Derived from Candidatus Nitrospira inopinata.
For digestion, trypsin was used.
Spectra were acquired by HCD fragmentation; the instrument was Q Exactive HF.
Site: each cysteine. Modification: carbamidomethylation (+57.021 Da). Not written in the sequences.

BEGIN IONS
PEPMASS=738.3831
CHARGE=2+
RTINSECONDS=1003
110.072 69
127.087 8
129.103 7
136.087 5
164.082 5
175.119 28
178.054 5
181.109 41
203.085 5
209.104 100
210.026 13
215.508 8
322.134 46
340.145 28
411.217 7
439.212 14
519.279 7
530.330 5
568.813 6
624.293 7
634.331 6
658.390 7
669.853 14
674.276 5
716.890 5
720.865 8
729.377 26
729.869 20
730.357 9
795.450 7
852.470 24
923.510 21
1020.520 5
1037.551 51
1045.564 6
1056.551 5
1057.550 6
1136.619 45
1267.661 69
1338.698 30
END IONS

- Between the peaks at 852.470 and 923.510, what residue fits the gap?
  The peaks are 71.040 apart, matching alanine (A) with residue mass 71.037.

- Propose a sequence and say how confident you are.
  HAMVNAGHQLLER
Certainty: 99%
Not ruled out: none found

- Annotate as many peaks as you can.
  110.072 is H immonium | 175.119 is y1 | 181.109 is a2 | 203.085 is internal AM | 209.104 is b2 | 322.134 is b3-H2O | 340.145 is b3 | 411.217 is a4 | 439.212 is b4 | 519.279 is y9^2+ | 530.330 is y4 | 568.813 is y10^2+ | 624.293 is b6 | 634.331 is y11^2+ | 658.390 is y5 | 669.853 is y12^2+ | 729.377 is prec-H2O^2+ | 729.869 is prec-NH3^2+ | 795.450 is y6 | 852.470 is y7 | 923.510 is y8 | 1020.520 is y9-NH3 | 1037.551 is y9 | 1136.619 is y10 | 1267.661 is y11 | 1338.698 is y12